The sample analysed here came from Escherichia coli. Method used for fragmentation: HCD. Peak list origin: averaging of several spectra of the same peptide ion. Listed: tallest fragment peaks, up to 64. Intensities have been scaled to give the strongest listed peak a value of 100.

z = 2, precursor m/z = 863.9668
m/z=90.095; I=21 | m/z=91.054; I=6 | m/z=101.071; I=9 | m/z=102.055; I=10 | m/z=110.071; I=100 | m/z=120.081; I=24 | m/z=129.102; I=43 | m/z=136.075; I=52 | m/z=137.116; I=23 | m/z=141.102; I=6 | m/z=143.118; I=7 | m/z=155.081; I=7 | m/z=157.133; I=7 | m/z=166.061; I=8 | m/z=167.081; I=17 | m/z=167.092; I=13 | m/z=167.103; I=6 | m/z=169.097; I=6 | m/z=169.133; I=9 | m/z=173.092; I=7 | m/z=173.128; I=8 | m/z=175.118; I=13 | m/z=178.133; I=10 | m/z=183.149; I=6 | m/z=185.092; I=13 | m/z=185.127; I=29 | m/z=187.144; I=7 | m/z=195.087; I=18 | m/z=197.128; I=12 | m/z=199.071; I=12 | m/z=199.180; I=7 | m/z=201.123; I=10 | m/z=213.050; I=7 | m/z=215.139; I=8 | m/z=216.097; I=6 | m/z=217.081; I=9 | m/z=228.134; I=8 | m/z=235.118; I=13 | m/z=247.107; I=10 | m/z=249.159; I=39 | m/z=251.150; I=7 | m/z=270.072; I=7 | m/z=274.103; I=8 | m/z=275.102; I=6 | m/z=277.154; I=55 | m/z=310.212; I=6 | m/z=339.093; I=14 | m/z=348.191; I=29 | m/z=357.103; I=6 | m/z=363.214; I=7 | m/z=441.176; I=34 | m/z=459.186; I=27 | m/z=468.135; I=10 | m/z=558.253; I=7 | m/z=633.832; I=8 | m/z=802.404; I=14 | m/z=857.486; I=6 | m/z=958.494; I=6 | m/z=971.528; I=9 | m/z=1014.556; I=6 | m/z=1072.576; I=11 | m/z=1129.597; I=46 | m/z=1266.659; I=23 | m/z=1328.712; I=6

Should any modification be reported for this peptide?
Yes, this peptide carries a heavy SILAC label on R16.

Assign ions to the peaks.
[(110.071, "Imm-H"), (120.081, "Imm-F"), (136.075, "Imm-Y"), (167.092, "internal-HG-CO"), (185.127, "y1"), (195.087, "internal-HG"), (216.097, "internal-TN"), (228.134, "internal-GIG"), (249.159, "a2"), (251.150, "internal-IH"), (277.154, "b2"), (348.191, "b3"), (633.832, "y12²⁺"), (857.486, "y8"), (971.528, "y9"), (1072.576, "y10"), (1129.597, "y11"), (1266.659, "y12")]

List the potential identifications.
1) LYAIHGTNANFGIGLR(+10.01) | 99%